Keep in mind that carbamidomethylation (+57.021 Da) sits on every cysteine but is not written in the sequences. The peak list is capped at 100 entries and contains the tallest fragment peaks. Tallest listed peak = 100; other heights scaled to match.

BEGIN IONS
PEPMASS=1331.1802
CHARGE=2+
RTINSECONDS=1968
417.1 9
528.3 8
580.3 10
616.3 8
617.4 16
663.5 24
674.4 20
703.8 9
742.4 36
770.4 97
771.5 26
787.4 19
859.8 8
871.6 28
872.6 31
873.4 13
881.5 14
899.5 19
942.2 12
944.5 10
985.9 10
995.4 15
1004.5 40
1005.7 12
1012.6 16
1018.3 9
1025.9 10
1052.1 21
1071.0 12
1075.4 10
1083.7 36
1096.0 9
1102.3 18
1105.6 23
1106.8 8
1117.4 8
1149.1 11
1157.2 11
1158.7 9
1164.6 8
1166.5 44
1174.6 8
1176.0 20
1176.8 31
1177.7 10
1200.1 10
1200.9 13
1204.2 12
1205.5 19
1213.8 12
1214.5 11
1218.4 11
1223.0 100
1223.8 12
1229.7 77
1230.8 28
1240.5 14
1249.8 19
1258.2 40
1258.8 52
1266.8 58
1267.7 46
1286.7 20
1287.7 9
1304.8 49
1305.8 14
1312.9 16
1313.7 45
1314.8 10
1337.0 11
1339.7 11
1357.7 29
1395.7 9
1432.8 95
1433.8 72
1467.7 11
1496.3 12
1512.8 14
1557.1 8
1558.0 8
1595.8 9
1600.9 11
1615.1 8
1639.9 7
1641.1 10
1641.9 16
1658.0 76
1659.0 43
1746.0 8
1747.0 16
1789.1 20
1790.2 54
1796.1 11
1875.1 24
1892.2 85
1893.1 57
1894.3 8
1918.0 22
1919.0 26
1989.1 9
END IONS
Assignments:
1229.7,y11
1357.7,y12
1557.1,y14
1658.0,y15
1892.2,y17
770.4,b7
1105.6,b10
1176.8,b11
1304.8,b12
1432.8,b13
1918.0,b17
1989.1,b18
1223.0,b22^2
1258.2,b23^2
1339.7,y12-18
1875.1,y17-17
616.3,b6-17
1158.7,b11-18
1286.7,b12-18
1512.8,b14-17
742.4,a7
1004.5,b9 or y9
771.5,b7 iso1
1106.8,b10 iso1
1177.7,b11 iso1
1230.8,y11 iso1
1305.8,b12 iso1
1433.8,b13 iso1
1558.0,y14 iso1
1659.0,y15 iso1
1893.1,y17 iso1
1919.0,b17 iso1
Ranking:
1) VYSGPEHPHTAQKPQPYAITQIAQ (very high)
Modified residues: none; Formula: C120H181N33O36; Monoisotopic mass: 2660.3347 Da; Mass error: +4.2 ppm; Explained intensity: 51%; Bonds covered: 10 of 23; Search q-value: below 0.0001; From protein: Large ribosomal subunit protein uL13 (rplM, U1G9I8)

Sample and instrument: Sample: Cutibacterium granulosum DSM 20700. Protein cleavage by trypsin. Instrument: Orbitrap Fusion Lumos (fragmentation by CID). MS2 resolution: low (0.5 m/z tolerance).